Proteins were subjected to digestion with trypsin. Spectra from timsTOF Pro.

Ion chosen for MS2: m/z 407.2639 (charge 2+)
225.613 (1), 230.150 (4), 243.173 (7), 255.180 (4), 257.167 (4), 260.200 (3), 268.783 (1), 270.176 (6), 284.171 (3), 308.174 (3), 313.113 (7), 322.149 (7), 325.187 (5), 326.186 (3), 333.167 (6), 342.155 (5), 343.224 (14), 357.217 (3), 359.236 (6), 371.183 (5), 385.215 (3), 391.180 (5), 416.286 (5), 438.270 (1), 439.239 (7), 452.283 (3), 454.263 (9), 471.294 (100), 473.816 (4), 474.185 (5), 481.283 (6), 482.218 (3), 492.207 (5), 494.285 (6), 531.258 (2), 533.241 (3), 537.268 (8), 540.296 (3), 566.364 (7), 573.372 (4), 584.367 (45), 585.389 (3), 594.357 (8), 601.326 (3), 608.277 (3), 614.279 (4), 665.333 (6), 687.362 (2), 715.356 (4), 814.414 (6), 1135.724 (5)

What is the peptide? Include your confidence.
TKIPNLK, 0.85; other, 0.15

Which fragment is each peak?
260.200 → y2
471.294 → y4
584.367 → y5
230.150 → b2
243.173 → y2-NH3
357.217 → y3-NH3
454.263 → y4-NH3
325.187 → internal IPN
438.270 → internal IPNL

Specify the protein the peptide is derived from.
Haloacid dehalogenase domain protein hydrolase (Fjoh_0862, A5FLL7), residues 5 to 11.